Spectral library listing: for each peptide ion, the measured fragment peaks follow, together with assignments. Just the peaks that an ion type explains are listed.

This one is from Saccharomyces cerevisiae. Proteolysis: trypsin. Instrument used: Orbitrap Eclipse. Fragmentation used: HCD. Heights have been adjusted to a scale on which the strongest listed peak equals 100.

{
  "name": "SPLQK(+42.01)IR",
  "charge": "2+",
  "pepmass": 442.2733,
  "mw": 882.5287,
  "x": [126.092,143.118,157.098,158.093,175.120,185.093,288.204,398.757,458.310,586.368,699.452],
  "i": [40,26,45,15,77,27,16,31,38,100,96],
  "ann": ["K(ac)-NH3 immonium","K(ac) immonium","a(2)","y(1)-NH3","y(1)","b(2)","y(2)","y(6)++","y(3)","y(4)","y(5)"]
}
Confidence: 99%

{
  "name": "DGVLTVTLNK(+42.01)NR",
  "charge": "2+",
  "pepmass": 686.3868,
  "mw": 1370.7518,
  "x": [126.092,175.120,272.125,573.311,787.444,886.513,987.559,1100.643],
  "i": [56,77,53,31,100,56,97,32],
  "ann": ["K(ac)-NH3 immonium","y(1)","b(3)","y(4)","y(6)","y(7)","y(8)","y(9)"]
}
Confidence: 99%